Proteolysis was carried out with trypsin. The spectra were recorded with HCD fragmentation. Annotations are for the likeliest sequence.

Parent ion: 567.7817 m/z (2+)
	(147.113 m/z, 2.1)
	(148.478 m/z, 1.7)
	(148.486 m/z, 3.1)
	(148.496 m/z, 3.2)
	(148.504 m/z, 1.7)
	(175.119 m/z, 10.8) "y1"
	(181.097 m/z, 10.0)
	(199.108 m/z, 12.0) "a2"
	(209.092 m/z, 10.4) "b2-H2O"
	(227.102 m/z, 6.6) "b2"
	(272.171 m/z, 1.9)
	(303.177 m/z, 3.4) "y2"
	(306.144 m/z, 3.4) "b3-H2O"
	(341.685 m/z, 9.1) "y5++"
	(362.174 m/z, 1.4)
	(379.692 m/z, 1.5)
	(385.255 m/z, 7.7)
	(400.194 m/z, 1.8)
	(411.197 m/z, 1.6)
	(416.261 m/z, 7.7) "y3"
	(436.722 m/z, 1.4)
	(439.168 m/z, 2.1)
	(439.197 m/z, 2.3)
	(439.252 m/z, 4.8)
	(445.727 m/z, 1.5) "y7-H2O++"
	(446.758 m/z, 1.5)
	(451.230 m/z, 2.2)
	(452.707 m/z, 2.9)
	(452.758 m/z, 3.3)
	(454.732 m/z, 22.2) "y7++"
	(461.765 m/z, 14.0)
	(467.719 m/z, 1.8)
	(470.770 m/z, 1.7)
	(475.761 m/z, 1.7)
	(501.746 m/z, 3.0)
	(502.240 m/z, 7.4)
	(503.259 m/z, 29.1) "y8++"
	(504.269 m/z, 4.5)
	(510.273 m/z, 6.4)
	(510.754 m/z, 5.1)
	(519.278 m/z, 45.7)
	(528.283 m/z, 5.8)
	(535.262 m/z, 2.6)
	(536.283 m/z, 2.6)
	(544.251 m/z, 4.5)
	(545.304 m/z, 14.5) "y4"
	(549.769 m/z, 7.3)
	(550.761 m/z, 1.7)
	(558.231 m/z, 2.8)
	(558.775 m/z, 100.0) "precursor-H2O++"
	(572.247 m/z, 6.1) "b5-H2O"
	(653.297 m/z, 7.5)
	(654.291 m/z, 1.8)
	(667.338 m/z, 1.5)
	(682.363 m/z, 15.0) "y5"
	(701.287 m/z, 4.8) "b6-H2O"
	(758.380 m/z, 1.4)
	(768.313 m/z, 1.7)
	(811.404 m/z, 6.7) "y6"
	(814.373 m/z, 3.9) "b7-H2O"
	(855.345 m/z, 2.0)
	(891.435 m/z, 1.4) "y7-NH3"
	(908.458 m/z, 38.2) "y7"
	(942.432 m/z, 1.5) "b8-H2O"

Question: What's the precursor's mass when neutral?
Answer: 1133.549 Da, calculated as (m/z − 1.00728) × 2.

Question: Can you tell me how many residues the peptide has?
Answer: Length: 9 residues.

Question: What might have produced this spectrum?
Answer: EPPEHELQR, very strong

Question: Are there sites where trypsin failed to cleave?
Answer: None present.

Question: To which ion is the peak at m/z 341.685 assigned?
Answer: The ion y5++ gives the peak at m/z 341.685; it corresponds to the last 5 residues (HELQR), charge 2+.